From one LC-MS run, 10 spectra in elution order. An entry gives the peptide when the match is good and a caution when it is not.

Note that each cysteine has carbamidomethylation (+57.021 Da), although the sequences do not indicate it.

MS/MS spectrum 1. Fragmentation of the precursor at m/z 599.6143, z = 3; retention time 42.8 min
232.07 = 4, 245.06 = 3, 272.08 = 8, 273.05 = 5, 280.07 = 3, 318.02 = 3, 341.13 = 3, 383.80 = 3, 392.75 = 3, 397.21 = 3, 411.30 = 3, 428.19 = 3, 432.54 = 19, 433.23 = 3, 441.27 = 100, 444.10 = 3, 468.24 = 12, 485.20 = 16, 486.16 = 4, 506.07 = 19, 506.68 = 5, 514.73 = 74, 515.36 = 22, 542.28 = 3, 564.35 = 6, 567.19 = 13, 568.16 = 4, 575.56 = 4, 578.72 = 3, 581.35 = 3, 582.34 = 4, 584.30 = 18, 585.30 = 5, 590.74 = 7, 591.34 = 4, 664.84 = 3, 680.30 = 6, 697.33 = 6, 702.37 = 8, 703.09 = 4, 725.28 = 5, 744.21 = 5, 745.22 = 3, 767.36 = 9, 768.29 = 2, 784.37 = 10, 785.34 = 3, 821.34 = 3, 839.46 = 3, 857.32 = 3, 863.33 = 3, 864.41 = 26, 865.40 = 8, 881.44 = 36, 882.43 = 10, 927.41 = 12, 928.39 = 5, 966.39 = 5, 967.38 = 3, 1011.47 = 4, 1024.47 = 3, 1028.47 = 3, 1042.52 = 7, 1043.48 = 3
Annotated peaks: -
Best candidate: no reliable match

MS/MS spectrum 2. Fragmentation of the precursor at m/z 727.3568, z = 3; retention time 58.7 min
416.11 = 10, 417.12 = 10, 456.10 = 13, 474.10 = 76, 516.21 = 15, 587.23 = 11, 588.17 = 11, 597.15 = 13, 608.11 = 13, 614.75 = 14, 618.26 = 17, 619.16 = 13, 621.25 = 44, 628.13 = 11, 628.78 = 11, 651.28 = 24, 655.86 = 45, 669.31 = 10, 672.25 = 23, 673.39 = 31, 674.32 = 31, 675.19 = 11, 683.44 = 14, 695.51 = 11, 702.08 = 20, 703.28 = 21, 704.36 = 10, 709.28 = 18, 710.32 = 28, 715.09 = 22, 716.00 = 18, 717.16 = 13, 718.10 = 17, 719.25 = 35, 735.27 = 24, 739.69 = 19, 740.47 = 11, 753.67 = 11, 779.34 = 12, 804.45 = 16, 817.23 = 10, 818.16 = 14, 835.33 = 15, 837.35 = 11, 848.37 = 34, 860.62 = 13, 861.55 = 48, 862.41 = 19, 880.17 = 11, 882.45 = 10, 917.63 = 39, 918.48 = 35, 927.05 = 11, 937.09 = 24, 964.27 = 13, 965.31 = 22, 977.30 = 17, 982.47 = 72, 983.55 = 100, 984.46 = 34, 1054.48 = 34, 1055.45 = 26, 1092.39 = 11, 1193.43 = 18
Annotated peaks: 417.12 is y3, 516.21 is y4, 587.23 is y5, 614.75 is b11^2, 618.26 is y11^2, 672.25 is b12^2, 674.32 is y6, 675.19 is y6 13C, 804.45 is y14^2, 817.23 is b7, 837.35 is y7, 861.55 is y15^2, 882.45 is b16^2, 983.55 is y17^2
Best candidate: TLMLNEDKPADDYSAVLQ[Deamidated]R (high, 95%)
Calculated mass: 2179.0467 Da; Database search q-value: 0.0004

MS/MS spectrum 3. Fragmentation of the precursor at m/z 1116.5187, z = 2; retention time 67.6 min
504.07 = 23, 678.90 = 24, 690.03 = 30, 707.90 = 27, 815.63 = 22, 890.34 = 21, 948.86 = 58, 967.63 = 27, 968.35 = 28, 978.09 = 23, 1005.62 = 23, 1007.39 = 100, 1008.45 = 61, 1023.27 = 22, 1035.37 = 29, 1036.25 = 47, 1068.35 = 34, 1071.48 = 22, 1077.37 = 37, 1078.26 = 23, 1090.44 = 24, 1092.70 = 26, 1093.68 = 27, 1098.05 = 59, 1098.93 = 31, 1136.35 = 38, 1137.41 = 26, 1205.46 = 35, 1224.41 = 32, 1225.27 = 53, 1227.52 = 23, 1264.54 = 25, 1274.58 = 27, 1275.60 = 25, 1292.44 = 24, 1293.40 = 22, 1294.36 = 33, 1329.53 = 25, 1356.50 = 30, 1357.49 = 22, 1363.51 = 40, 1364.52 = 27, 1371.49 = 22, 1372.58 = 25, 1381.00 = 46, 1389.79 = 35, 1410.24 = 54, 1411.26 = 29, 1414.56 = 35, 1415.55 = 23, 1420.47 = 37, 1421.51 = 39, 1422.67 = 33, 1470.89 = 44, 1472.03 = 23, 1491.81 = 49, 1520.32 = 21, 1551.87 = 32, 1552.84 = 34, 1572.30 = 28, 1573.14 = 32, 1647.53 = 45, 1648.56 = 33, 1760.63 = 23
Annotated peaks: 504.07 is y4, 690.03 is y6, 890.34 is y8, 1005.62 is y9, 1205.46 is y11, 1227.52 is b11, 1292.44 is y12, 1293.40 is y12 13C, 1421.51 is y13, 1422.67 is y13 13C
Best candidate: NDLQLQVQ[Deamidated]SEADSLADAEER (very low, 30%); NDLQ[Deamidated]LQVQSEADSLADAEER (very low, 25%); N[Deamidated]DLQLQVQSEADSLADAEER (very low, 10%); NDLQLQ[Deamidated]VQSEADSLADAEER (very low, 10%)
The site of the modification is ambiguous.

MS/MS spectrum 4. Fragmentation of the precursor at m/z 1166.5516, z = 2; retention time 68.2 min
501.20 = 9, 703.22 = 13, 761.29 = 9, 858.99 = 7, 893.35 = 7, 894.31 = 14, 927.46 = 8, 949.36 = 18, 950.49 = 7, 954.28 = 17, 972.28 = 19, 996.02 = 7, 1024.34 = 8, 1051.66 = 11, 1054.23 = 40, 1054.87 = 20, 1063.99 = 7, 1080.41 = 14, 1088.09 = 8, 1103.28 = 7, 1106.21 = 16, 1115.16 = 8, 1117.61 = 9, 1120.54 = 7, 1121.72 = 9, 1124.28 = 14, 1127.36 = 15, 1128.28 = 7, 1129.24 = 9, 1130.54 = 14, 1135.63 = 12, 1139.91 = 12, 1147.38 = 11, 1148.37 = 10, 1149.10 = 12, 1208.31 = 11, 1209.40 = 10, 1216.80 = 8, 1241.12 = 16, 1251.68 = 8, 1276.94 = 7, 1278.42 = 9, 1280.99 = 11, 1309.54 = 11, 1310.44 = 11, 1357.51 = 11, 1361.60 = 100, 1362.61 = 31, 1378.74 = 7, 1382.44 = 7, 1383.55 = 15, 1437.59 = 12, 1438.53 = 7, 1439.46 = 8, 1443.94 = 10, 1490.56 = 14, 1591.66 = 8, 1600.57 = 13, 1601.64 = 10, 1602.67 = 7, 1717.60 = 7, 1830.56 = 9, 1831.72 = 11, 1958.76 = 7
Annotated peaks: 501.20 is y4, 703.22 is a6, 761.29 is y6, 894.31 is b7, 949.36 is y8, 950.49 is y8 13C, 1051.66 is y17^2, 1080.41 is y9, 1309.54 is y11, 1382.44 is b11, 1437.59 is y12, 1438.53 is y12 13C, 1600.57 is y13, 1601.64 is y13 13C, 1717.60 is b14, 1958.76 is b16
Best candidate: TQQEMLYQTQMSTFIQEPK as its M+1 isotope (high, 90%)
Calculated mass: 2330.0923 Da

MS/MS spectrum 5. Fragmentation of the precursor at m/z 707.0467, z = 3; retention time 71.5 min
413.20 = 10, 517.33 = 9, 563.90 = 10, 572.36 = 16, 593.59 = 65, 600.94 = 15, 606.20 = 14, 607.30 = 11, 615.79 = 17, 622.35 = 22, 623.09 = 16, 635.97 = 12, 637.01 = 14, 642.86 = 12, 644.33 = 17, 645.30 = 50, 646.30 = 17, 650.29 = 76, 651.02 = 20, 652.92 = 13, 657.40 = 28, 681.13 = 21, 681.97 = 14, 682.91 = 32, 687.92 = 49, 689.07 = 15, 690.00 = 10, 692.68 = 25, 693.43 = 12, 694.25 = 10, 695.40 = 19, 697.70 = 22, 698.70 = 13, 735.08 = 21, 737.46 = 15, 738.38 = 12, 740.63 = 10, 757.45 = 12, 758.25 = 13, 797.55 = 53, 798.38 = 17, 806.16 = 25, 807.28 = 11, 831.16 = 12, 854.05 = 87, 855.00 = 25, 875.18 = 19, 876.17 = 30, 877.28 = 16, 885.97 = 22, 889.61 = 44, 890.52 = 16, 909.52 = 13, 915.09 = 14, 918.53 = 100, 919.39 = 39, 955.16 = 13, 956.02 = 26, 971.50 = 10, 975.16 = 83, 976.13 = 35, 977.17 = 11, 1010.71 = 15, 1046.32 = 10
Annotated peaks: 413.20 is b4, 622.35 is b6-H2O, 645.30 is y5, 646.30 is y5 13C, 650.29 is y17^3, 682.91 is y12^2, 740.63 is y13^2, 758.25 is y6, 797.55 is y14^2, 854.05 is y15^2, 918.53 is y16^2, 975.16 is y17^2, 1010.71 is y18^2
Best candidate: VAIQ[Deamidated]LNDTHPSLAIPELMR (high, 90%); VAIQLN[Deamidated]DTHPSLAIPELMR (very low, 5%)
The site of the modification is ambiguous.
Calculated mass: 2118.1143 Da; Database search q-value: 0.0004

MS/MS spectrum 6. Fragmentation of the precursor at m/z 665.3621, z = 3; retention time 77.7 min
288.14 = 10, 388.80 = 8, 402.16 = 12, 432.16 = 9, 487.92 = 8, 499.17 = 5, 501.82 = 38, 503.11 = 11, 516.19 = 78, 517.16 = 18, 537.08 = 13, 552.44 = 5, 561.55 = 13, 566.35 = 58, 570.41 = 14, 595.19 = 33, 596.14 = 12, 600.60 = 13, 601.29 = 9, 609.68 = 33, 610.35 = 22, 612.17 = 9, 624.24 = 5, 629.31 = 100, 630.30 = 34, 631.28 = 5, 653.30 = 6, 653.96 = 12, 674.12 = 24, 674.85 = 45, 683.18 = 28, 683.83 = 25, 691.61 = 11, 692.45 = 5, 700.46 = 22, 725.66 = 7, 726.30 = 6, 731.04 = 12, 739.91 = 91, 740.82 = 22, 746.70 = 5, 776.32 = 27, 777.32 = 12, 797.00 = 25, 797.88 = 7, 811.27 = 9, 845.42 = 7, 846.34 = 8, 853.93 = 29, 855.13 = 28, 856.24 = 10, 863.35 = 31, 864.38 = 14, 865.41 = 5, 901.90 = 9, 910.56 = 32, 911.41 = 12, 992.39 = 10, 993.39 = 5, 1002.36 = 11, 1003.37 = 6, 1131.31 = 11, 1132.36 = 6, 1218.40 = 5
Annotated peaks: -
Best candidate: not identified

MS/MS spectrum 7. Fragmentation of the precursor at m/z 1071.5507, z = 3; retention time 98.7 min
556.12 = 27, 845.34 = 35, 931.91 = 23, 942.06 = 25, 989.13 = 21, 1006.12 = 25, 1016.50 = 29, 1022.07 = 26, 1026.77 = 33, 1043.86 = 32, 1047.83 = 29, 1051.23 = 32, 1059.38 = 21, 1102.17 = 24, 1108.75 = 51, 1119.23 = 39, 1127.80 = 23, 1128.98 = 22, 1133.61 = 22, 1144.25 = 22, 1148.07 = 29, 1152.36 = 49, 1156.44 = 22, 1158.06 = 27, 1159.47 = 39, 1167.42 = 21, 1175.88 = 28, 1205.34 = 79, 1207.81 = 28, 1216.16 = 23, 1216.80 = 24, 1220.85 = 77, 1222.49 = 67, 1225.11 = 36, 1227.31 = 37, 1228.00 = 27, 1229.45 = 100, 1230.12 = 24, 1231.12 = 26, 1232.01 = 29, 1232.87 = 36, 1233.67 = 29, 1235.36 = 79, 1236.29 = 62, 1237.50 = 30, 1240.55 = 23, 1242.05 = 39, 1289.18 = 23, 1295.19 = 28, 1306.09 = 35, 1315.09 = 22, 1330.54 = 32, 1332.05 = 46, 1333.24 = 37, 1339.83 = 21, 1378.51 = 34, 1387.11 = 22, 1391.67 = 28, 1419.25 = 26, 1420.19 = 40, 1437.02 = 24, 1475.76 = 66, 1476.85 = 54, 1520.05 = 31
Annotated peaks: -
Best candidate: no peptide assigned

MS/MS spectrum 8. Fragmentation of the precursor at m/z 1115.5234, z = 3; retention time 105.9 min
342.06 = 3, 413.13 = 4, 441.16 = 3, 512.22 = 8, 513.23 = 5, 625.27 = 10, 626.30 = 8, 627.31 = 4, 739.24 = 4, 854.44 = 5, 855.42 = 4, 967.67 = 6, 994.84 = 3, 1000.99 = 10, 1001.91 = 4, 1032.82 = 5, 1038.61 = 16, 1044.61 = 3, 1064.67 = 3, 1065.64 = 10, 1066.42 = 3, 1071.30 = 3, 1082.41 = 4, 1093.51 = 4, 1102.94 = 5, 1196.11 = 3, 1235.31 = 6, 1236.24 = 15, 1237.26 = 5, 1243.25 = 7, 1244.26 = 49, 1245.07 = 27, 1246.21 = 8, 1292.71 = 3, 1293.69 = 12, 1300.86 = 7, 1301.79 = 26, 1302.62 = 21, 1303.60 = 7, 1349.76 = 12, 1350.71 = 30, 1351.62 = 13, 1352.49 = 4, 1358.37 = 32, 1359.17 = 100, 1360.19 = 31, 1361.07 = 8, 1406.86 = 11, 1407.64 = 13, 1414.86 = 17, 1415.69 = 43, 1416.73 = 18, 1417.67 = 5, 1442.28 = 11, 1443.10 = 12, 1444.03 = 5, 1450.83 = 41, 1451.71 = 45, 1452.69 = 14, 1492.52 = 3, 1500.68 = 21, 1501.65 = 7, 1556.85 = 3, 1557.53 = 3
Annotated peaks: 342.06 is b3, 441.16 is b4, 625.27 is b6, 739.24 is b7, 854.44 is b8, 1082.41 is y9, 1350.71 is b22^2, 1443.10 is b24-H2O^2
Best candidate: VEIVAINDPFIDLNYMVYMFQYDSTHGK plus a sodium ion in place of a proton (+21.982 Da), site not determined (low, 40%)

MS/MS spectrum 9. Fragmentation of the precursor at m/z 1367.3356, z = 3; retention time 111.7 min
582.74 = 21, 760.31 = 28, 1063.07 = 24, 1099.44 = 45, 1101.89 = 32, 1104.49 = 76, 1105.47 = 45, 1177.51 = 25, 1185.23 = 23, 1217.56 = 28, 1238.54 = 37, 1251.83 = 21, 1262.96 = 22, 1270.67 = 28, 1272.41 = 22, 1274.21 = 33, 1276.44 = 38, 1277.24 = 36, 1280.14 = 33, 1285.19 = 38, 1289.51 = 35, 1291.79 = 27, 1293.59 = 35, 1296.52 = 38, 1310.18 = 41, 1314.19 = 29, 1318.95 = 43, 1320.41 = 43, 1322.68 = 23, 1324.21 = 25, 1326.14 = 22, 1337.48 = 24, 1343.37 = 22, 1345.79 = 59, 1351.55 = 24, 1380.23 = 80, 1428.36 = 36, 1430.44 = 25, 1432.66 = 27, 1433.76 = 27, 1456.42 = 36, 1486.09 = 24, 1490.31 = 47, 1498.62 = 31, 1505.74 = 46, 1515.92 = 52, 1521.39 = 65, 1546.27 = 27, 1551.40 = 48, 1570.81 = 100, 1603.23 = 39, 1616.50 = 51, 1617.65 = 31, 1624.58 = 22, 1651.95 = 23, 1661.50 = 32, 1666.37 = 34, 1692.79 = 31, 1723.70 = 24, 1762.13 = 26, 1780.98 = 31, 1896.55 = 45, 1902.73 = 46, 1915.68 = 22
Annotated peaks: 760.31 is y6, 1101.89 is y19^2, 1104.49 is y10, 1105.47 is y10 13C, 1217.56 is y11, 1262.96 is y22-H2O^2, 1272.41 is y22^2 or a12, 1428.36 is b13 or y25^2, 1432.66 is b25-H2O^2, 1498.62 is b26^2
Best candidate: DYVSQFESSSLGQQLNLNLLENWDTLGSTVSQLQER as its M+1 isotope (very low, 15%); DYVSQFESSSLGQQLN[Deamidated]LNLLENWDTLGSTVSQLQER (very low, 15%); DYVSQFESSSLGQQ[Deamidated]LNLNLLENWDTLGSTVSQLQER (very low, 5%)

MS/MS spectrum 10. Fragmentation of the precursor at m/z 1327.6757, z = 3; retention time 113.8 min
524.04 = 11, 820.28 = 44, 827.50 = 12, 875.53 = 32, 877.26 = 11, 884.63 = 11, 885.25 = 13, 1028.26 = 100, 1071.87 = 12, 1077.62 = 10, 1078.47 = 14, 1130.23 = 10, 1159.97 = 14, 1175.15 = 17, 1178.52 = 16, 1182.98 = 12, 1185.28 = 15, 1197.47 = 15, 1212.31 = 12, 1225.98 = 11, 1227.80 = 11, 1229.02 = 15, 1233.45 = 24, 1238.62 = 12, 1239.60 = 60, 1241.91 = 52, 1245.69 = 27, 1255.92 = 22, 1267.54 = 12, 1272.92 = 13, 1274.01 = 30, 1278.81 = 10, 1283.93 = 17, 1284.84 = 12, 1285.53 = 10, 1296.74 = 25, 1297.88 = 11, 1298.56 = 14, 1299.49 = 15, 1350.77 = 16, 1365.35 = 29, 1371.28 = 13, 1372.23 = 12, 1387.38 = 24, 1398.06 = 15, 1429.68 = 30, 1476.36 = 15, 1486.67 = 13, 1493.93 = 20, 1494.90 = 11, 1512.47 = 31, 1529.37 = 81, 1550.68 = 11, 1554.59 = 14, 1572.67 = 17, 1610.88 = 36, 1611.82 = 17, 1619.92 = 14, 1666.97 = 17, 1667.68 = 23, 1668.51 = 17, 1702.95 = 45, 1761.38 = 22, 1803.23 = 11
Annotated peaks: 885.25 is y17^2, 1028.26 is y20^2, 1078.47 is y21^2, 1178.52 is y23^2, 1238.62 is b11, 1241.91 is y24^2, 1255.92 is b23^2, 1298.56 is y25^2, 1429.68 is y27^2, 1493.93 is y28^2, 1529.37 is y29^2, 1610.88 is y30^2, 1761.38 is b32^2
Best candidate: VFQSNANYAENFIQSIVSTVEPALRQ[Deamidated]EATLVVGGDGR (very low, 35%); VFQSNANYAENFIQ[Deamidated]SIVSTVEPALRQEATLVVGGDGR (very low, 30%); VFQSNANYAEN[Deamidated]FIQSIVSTVEPALRQEATLVVGGDGR (very low, 10%)
The site of the modification is ambiguous.

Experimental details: Protease for the digest: trypsin. How were the ions fragmented? By CID. MS2 resolution: low (0.5 m/z tolerance).